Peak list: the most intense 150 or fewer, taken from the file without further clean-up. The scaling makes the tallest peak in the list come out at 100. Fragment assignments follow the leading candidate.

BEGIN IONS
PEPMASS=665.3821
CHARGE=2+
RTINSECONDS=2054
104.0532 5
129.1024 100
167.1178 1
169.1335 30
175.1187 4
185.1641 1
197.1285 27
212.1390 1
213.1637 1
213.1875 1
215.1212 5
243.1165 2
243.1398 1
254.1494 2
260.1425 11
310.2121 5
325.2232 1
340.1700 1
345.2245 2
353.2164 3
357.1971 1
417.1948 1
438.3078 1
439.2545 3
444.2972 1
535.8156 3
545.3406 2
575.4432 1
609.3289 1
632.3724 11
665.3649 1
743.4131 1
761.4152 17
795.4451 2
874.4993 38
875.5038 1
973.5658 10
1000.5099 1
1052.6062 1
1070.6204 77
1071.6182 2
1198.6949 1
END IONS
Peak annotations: 1070.6204 y_10, 874.4993 y_8, 169.1335 internal-PV-CO, 197.1285 internal-PV, 761.4152 y_7, 632.3724 y_6, 260.1425 b_2, 973.5658 y_9, 104.0532 imm(M), 310.2121 internal-PVI, 175.1187 y_1, 535.8156 y_10^2, 439.2545 internal-PVIE, 1071.6182 y_10 M+1, 545.3406 y_5, 243.1165 b_2-NH3, 345.2245 y_3, 1052.6062 y_10-H2O, 340.1700 b_3-NH3, 444.2972 y_4, 875.5038 y_8 M+1, 357.1971 b_3, 325.2232 internal-KPV, 438.3078 internal-KPVI, 417.1948 internal-ESTV
ID: MKPVIESTVGIR (almost certain)
Modifications: none; Intensity explained: 68%; Cleavages seen: 9 of 11; Observed mass: 1328.750 Da; Residues the ladder does not order: M1-K2, G10-I11

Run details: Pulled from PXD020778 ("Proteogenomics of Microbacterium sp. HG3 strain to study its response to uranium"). Origin (species): Microbacterium sp. The sample: strain: HG3. The proteins had been digested by trypsin. The instrument in this experiment was Q Exactive HF.